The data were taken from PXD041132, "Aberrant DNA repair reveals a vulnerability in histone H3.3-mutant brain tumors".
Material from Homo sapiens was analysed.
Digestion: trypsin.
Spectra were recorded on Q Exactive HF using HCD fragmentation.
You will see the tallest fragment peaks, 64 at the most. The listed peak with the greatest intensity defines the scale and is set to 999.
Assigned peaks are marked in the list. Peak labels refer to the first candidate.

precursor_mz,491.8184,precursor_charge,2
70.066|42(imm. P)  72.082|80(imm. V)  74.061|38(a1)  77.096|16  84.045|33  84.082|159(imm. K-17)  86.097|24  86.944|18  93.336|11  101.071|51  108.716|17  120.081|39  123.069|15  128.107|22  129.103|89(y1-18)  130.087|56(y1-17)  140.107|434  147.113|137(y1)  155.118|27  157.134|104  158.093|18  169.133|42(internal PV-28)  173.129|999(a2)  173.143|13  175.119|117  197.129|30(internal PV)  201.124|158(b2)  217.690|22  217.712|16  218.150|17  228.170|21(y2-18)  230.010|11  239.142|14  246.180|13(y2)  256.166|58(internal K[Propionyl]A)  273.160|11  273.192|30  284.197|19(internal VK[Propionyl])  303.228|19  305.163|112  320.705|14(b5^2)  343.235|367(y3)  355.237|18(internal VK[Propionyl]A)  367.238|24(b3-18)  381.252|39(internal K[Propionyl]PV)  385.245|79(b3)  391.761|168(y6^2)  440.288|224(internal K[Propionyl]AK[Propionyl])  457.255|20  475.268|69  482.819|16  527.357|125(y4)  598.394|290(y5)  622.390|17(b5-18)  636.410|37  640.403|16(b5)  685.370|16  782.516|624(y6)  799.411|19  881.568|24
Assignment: TVK[Propionyl]AK[Propionyl]PVK
Confidence: high, 90%
Modifications: propionylation on K3 and propionylation on K5 | Chemical formula: C46H83N11O12 | Monoisotopic mass: 981.6223 Da | Error: -0.0 ppm | Explained intensity: 74% | Cleavages seen: 6 of 7 | Taxon: Homo sapiens | Order not shown by the fragments: T1-V2